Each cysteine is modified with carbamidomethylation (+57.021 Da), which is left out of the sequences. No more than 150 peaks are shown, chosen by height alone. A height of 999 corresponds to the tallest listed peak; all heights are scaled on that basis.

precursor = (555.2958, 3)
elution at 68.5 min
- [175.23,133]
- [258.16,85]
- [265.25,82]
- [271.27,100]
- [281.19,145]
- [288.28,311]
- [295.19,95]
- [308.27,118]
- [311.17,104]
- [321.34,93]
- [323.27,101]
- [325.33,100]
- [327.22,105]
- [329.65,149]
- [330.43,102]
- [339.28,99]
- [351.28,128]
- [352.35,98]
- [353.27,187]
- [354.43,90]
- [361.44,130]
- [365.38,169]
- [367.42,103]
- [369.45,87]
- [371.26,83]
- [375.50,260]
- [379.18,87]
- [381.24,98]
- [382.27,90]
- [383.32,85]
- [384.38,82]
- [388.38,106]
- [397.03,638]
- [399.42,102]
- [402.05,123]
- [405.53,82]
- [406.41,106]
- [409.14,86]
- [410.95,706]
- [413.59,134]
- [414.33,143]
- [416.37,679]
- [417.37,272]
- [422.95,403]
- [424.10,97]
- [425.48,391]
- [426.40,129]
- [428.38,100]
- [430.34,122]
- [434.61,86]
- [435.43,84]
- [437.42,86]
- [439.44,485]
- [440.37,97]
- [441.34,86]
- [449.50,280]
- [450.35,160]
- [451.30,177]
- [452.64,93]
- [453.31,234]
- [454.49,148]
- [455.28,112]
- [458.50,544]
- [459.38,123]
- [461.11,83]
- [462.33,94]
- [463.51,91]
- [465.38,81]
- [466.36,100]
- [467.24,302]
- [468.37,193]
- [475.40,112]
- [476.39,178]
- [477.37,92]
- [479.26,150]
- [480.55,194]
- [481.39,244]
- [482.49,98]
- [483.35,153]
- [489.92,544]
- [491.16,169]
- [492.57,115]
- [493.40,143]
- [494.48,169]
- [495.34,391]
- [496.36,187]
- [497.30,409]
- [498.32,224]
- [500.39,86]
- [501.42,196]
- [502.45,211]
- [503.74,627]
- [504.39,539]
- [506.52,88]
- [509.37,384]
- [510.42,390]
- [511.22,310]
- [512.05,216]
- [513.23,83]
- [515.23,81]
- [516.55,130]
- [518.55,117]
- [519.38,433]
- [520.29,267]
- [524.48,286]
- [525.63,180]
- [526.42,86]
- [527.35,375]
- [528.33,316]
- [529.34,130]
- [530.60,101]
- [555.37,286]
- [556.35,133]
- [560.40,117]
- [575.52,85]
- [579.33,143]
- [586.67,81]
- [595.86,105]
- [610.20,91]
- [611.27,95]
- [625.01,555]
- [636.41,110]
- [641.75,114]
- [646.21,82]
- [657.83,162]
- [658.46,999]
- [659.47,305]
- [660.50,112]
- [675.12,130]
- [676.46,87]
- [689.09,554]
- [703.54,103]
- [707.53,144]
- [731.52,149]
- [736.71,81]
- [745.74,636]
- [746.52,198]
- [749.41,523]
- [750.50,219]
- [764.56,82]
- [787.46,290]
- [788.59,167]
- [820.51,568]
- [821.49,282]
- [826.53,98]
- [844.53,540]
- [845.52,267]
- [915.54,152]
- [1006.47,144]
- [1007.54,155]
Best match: YVLEMLEQIQELR (probable)
Molecular formula: C74H122N18O23S; Bonds covered: 5 of 12; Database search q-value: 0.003; From protein: Exocyst complex component 4 (Sec8, Q9VNH6); Position in protein: 125-137; Organism: Drosophila melanogaster; Precursor neutral mass: 1662.866 Da
Ion assignments: 175.23 y1; 288.28 y2; 658.46 y5; 915.54 y7; 458.50 y7^2; 636.41 b5; 749.41 b6; 375.50 b6^2; 1006.47 b8; 503.74 b8^2; 689.09 b11^2; 745.74 b12^2; 659.47 y5 M+1; 750.50 b6 M+1

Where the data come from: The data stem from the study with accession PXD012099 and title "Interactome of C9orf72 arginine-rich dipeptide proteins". The biological material was derived from Drosophila melanogaster. Sample conditions: material: brain (adult neurons); genotype: elavGS-driven polyGR (90-100 repeats) with GSTAP tag; treatment: bait: polyGR; extract: tandem affinity purification (GSTAP). The peptides come from proteins digested with trypsin. Fragment spectra were generated by CID and measured on LTQ Orbitrap Velos. Fragment m/z values are accurate only to about 0.5.